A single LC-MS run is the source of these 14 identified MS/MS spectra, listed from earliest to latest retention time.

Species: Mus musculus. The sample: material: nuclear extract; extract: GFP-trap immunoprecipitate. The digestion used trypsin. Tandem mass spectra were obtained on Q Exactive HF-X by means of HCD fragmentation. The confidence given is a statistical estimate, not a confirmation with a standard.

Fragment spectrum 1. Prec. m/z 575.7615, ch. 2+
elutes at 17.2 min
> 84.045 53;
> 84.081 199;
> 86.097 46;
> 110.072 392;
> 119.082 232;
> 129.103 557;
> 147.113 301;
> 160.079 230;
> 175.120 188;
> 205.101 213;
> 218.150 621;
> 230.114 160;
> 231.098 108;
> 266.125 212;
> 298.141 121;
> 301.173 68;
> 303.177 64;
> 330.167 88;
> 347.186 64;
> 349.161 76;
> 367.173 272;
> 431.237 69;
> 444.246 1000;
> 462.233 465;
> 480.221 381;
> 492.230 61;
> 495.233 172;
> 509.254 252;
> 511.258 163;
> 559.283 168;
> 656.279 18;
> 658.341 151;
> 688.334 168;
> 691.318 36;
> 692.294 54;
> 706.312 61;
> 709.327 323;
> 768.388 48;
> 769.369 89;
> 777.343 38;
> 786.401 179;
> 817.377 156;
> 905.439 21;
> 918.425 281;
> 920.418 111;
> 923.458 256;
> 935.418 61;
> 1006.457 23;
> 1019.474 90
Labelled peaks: {"imm(E-H2O)": 84.05, "y1": 175.12, "a2": 205.10, "y2": 303.18, "y3": 431.24, "y5": 688.33, "y6": 817.38, "y7": 918.43, "y8": 1019.47}
Possible sequences:
1) MTTEEQQQR (prob. 0.90)

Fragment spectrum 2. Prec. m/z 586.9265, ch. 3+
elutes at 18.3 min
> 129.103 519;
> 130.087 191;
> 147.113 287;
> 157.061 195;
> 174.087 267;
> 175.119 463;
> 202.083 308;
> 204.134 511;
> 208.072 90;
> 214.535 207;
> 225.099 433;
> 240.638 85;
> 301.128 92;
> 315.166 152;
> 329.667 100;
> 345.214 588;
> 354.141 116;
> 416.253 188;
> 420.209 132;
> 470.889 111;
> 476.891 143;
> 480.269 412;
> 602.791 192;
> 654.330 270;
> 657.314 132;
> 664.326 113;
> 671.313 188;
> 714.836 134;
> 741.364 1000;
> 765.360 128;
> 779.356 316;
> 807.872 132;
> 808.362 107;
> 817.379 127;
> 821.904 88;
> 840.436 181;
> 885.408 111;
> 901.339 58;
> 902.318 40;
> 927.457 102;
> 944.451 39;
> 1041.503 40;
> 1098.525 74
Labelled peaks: {"a2": 174.09, "y1": 175.12, "b2": 202.08, "y4^2": 240.64, "y4": 480.27, "y6": 654.33, "y7": 741.36, "y15^2": 779.36, "y8": 840.44, "b9-H2O": 901.34, "b9-NH3": 902.32, "y9": 927.46, "y10": 1041.50, "y11": 1098.53}
Possible sequences:
1) NSSDQEGNSVSSSPAHR (prob. 0.99)

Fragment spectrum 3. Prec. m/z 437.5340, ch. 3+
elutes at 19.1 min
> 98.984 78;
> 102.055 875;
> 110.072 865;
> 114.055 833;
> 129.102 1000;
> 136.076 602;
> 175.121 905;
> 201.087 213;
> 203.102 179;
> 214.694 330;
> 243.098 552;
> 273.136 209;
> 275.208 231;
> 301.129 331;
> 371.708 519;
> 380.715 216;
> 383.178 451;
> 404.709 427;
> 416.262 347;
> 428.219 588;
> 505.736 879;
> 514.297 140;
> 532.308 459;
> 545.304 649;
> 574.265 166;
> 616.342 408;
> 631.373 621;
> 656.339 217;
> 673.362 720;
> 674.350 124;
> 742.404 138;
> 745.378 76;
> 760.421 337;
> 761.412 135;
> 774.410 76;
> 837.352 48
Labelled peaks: {"imm(H)": 110.07, "imm(Y)": 136.08, "y1": 175.12, "a2": 273.14, "b2": 301.13, "y9^3": 383.18, "y6^2": 404.71, "y8^2": 505.74, "y9^2": 574.27}
Possible sequences:
1) YHSDFSRQDR (prob. 0.90)

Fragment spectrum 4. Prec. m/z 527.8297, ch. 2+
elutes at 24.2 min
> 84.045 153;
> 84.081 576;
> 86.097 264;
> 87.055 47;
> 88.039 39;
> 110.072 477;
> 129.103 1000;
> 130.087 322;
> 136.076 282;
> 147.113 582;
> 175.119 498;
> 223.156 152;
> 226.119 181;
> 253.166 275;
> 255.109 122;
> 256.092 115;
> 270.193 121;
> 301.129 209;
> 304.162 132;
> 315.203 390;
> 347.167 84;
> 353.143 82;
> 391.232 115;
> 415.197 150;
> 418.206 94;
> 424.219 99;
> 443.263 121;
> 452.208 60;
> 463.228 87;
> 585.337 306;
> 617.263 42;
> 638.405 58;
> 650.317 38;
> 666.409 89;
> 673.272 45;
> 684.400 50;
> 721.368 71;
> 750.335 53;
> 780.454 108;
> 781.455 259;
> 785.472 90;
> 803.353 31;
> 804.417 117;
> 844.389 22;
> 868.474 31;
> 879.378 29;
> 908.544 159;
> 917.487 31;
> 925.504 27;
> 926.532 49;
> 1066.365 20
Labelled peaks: {"imm(K-NH3)": 84.08, "imm(L/I)": 86.10, "imm(N)": 87.06, "y1-H2O": 129.10, "y1-NH3": 130.09, "y1": 147.11, "b2-NH3": 253.17, "b2": 270.19, "b5": 666.41, "b6": 780.45, "y6": 785.47, "b7": 908.54}
Possible sequences:
1) IRPWINKK (prob. 0.95)

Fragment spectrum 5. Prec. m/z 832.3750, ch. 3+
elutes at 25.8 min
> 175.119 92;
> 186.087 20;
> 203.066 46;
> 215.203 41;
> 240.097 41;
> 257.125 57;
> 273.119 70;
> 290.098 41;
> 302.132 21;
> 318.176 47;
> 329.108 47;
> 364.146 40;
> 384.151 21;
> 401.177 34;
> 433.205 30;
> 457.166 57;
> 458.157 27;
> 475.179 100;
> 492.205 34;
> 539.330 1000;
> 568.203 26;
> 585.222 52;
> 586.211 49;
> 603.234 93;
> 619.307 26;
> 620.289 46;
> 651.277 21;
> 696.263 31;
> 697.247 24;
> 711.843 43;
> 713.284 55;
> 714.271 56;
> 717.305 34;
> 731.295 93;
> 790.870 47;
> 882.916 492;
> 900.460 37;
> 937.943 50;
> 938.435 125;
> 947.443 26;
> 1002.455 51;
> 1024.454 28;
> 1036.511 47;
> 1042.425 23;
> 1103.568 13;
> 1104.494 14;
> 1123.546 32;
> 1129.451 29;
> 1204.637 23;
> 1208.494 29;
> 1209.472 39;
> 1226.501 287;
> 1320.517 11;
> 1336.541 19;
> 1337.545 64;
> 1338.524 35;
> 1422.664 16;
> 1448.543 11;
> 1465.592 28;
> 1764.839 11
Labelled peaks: {"y1": 175.12, "int GQ": 186.09, "b2": 203.07, "int QQ": 257.13, "int SGQ": 273.12, "b3": 290.10, "b4-H2O": 329.11, "int SGQQ": 401.18, "b5-H2O": 457.17, "b5-NH3": 458.16, "b5": 475.18, "y5": 539.33, "b6-H2O": 585.22, "b6-NH3": 586.21, "b6": 603.23, "y14^2": 711.84, "b7-H2O": 713.28, "b7-NH3": 714.27, "b7": 731.30, "y16^2": 790.87, "y18^2": 882.92, "y19-H2O^2": 937.94, "y19-NH3^2": 938.44, "y20-NH3^2": 1002.46, "y10": 1036.51, "y11": 1123.55, "b13-H2O": 1226.50, "y14": 1422.66, "y18": 1764.84}
Possible sequences:
1) SDSGQQQPSSAGNQSHSASDPGPIR (prob. 0.90)

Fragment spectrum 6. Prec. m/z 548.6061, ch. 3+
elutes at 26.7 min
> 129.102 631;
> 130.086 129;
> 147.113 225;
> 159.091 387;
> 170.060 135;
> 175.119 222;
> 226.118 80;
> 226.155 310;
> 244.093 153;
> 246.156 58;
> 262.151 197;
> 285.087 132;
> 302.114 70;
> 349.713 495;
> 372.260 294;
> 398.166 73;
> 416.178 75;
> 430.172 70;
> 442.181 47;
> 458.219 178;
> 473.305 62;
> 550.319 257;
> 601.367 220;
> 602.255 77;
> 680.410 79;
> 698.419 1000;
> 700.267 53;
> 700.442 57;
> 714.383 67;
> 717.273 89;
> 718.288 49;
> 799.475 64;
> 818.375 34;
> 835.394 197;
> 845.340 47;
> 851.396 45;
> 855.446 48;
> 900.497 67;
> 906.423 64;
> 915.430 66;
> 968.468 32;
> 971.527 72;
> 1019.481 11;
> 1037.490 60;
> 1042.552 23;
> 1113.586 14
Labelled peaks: {"y1-H2O": 129.10, "y1-NH3": 130.09, "y1": 147.11, "imm(W)": 159.09, "int PGA": 226.12, "int PK": 226.16, "int DQ": 244.09, "b2": 302.11, "y7^2": 349.71, "y3": 372.26, "int DQTA": 416.18, "b3": 430.17, "y4": 473.31, "y6": 601.37, "b5": 602.26, "y7-H2O": 680.41, "y7": 698.42, "b7": 845.34, "y10": 1042.55, "y11": 1113.59}
Possible sequences:
1) WDQTADQTPGATPKK (prob. 0.99)

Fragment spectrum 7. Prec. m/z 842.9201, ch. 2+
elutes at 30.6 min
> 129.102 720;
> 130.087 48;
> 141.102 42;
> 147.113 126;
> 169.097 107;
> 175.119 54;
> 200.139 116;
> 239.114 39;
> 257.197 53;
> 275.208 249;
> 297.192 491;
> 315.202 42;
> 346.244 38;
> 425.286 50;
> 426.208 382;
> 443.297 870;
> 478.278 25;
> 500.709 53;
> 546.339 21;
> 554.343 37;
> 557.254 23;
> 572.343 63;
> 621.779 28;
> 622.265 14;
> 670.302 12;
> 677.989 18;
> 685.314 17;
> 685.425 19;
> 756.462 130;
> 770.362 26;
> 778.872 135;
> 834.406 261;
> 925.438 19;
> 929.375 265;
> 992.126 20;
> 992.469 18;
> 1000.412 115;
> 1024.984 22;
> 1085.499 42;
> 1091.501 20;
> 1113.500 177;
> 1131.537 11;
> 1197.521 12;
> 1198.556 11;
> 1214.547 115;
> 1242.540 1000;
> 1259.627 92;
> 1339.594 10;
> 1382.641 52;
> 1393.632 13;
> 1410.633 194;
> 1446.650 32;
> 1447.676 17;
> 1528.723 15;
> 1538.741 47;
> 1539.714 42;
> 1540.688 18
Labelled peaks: {"y1-H2O": 129.10, "y1-NH3": 130.09, "int PA-CO": 141.10, "y1": 147.11, "int PA": 169.10, "int AK": 200.14, "y2-H2O": 257.20, "y2": 275.21, "int PAK": 297.19, "y3": 346.24, "y4-H2O": 425.29, "b4": 426.21, "y4": 443.30, "b9^2": 500.71, "b10^2": 557.25, "y5": 572.34, "b11^2": 621.78, "b12^2": 670.30, "b6": 685.31, "y6": 685.43, "y7": 756.46, "prec-NH3^2": 834.41, "b8": 929.38, "b9": 1000.41, "a10": 1085.50, "b10": 1113.50, "a11": 1214.55, "b11": 1242.54, "y11": 1259.63, "b12": 1339.59, "a13": 1382.64, "b13": 1410.63, "y14": 1528.72, "b14": 1538.74}
Possible sequences:
1) RGPDQMEDALEPAKK (prob. 0.99)

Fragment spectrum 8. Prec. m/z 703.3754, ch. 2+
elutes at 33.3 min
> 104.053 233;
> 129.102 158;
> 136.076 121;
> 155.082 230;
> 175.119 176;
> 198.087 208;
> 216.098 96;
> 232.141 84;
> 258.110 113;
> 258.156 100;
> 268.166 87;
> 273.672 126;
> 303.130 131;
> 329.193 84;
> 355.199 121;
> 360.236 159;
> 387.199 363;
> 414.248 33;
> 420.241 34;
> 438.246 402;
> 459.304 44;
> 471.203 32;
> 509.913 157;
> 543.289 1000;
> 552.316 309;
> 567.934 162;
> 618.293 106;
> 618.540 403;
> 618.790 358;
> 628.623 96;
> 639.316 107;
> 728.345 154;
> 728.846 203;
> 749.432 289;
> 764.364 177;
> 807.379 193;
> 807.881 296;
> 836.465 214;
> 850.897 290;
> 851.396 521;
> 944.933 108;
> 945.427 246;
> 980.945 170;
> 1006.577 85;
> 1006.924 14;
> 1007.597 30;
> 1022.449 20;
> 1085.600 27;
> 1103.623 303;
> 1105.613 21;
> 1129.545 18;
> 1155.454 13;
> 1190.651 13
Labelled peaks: {"y1-H2O": 129.10, "b3-H2O": 198.09, "b3": 216.10, "int PGL": 268.17, "b4": 303.13, "int SPGL": 355.20, "y4": 438.25, "y11^2": 552.32, "b8-H2O": 639.32, "y7": 749.43, "y8": 836.47, "y10": 1006.58, "y11": 1103.62, "y12": 1190.65}
Possible sequences:
1) GSASPGLSPLTPGHK (prob. 0.90)

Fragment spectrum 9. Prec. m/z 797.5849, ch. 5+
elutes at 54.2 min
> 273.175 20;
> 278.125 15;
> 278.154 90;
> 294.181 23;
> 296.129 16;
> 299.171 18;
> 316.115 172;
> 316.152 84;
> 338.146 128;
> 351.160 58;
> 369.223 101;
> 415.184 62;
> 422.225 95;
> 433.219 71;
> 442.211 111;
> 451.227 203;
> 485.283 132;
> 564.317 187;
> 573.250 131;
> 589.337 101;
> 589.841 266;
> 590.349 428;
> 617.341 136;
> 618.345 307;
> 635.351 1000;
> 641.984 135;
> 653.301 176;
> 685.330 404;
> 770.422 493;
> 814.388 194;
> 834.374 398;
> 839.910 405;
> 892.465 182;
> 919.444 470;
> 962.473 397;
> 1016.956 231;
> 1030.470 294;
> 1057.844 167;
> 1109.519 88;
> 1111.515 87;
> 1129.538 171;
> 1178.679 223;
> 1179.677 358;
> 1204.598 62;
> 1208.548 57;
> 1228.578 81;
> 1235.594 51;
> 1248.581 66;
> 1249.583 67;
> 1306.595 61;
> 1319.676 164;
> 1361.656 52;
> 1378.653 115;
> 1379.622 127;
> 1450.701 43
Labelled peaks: {"int SEV": 316.15, "b4": 415.18, "y4": 422.23, "b6": 573.25, "y6": 618.35, "b8": 814.39, "y15^2": 839.91, "y8": 892.47, "y24^3": 919.44, "b10": 1030.47, "b11-H2O": 1111.52, "b11": 1129.54, "y21^2": 1204.60, "y24^2": 1378.65}
Possible sequences:
1) TPESSAQLSEVVPNHQEIDPFSNENQTIHHPVSTSK (prob. 0.90)

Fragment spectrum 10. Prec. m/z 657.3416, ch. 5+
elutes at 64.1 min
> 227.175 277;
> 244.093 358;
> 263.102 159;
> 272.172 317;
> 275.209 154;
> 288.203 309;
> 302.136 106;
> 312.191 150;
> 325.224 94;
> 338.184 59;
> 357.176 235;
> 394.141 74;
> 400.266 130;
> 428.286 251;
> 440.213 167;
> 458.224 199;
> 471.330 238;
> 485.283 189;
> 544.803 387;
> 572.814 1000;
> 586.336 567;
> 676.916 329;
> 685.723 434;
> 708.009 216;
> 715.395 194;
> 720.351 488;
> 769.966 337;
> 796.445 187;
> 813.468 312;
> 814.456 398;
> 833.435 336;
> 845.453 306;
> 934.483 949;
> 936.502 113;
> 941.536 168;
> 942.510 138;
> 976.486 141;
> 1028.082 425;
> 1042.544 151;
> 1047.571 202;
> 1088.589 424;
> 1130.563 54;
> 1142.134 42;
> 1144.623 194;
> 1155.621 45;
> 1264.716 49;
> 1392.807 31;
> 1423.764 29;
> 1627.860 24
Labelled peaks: {"b2": 244.09, "y2": 275.21, "int PVK": 325.22, "b3": 357.18, "b4-H2O": 440.21, "b4": 458.22, "y4": 471.33, "y11^2": 676.92, "y13^2": 769.97, "y21^3": 845.45}
Possible sequences:
1) NELTYQMEQDHNLQSVLQERELLPVKK (prob. 0.90)

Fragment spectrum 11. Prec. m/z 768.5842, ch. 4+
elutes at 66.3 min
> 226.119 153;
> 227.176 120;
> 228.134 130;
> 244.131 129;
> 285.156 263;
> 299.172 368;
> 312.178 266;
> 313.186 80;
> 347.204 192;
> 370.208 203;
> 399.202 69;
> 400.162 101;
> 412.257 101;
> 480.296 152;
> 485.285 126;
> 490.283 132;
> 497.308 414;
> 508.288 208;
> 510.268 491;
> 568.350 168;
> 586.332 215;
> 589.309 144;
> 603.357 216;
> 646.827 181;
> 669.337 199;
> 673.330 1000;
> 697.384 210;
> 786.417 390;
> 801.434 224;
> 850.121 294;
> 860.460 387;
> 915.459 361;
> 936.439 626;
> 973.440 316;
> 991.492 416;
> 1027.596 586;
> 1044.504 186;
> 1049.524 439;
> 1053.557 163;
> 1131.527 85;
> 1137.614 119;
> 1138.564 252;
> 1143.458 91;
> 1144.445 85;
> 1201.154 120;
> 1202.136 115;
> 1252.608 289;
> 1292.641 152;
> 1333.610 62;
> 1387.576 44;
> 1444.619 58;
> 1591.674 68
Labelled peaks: {"y3": 347.20, "y4": 510.27, "y5": 673.33, "y6": 786.42, "y7": 915.46, "b8": 973.44, "y8": 1044.50, "y9": 1131.53, "b20^2": 1143.46, "y11": 1333.61, "b12": 1387.58, "b13": 1444.62, "b14": 1591.67}
Possible sequences:
1) ETEPHHELPDSDGFFDSSEEIYYTAR (prob. 0.90)
Likely interfering peptide: NGLNFMYEAPPGVK, 2+, precursor 768.88. Ions: b3 285.16, b4 399.20, y5 497.31, y6 568.35, y7 697.38, y9 991.49, y10 1138.56, y11 1252.61

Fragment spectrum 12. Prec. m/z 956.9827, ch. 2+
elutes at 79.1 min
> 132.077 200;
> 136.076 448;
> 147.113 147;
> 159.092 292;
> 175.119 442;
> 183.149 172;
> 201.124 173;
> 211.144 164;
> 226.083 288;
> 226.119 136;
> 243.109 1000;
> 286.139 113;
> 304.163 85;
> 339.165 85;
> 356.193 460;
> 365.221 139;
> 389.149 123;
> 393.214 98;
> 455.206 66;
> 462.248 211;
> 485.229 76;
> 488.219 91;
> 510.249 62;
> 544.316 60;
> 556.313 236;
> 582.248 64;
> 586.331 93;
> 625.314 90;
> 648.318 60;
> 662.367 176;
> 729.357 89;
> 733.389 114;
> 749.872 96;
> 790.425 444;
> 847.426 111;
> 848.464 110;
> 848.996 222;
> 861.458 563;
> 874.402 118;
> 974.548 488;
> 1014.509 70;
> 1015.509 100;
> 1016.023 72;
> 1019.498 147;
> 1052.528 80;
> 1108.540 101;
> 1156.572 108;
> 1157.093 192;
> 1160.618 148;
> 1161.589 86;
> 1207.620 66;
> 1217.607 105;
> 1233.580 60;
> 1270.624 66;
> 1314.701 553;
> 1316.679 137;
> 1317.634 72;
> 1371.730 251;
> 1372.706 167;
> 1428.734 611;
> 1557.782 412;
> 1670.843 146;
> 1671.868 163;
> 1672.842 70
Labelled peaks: {"imm(W)": 159.09, "y1": 175.12, "int TV": 201.12, "b2-NH3": 226.08, "b2": 243.11, "b3-NH3": 339.17, "b3": 356.19, "y3": 462.25, "b4": 485.23, "b6-NH3": 582.25, "y5": 662.37, "y6": 733.39, "y7": 790.43, "y8": 861.46, "y9": 974.55, "b10": 1052.53, "y10": 1160.62, "b13-H2O": 1233.58, "y12": 1314.70, "y13": 1371.73, "y14": 1428.73, "y15": 1557.78, "y16": 1670.84}
Possible sequences:
1) NQLEGGPGWLAGATVTWR (prob. 0.99)

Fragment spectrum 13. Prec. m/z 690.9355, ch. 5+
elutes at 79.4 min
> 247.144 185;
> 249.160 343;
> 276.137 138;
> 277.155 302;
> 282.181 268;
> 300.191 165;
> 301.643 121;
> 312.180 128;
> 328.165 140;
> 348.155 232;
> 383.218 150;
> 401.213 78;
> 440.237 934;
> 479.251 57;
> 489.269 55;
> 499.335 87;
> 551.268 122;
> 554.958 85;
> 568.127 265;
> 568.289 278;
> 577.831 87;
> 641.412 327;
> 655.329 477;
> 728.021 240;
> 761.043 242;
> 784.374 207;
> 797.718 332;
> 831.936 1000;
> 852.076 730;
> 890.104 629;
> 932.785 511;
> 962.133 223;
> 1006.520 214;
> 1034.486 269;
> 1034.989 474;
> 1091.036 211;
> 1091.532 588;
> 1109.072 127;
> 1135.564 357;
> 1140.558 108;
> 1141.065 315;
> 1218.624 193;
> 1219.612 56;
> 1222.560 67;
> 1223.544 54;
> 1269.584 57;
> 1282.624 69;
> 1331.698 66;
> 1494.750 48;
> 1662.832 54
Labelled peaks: {"y5-NH3^2": 276.14, "y2": 312.18, "y6^2": 328.17, "y3": 383.22, "y4": 440.24, "y5-NH3": 551.27, "y5": 568.29, "y6": 655.33, "y7": 784.37, "b19^3": 797.72, "b20^3": 852.08, "b22^3": 932.79, "b10": 1222.56}
Possible sequences:
1) IMTFRPTMDEFRDFNRYVAYIESQGAHR (prob. 0.90)

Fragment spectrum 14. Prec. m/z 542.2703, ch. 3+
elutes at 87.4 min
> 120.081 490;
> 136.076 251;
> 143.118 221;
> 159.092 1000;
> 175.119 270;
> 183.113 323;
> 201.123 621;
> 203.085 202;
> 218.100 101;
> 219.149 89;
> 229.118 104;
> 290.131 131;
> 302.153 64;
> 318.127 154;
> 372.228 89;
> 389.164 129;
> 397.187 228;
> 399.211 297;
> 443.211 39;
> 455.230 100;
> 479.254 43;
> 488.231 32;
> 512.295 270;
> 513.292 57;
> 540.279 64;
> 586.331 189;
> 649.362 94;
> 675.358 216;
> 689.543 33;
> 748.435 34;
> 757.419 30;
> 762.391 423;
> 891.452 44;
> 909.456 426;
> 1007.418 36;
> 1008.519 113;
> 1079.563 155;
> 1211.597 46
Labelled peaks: {"imm(F)": 120.08, "imm(Y)": 136.08, "imm(W)": 159.09, "y1": 175.12, "a2": 201.12, "int MA": 203.09, "b2": 229.12, "int WM-CO": 290.13, "int MAV": 302.15, "int WM": 318.13, "int WMA": 389.16, "b3-H2O": 397.19, "y3": 399.21, "y7^2": 455.23, "int VWMA": 488.23, "y4": 512.30, "y5": 675.36, "y6": 762.39, "y7-H2O": 891.45, "y7": 909.46, "y8": 1008.52, "y9": 1079.56}
Possible sequences:
1) EVWMAVFSYLSHR (prob. 0.99)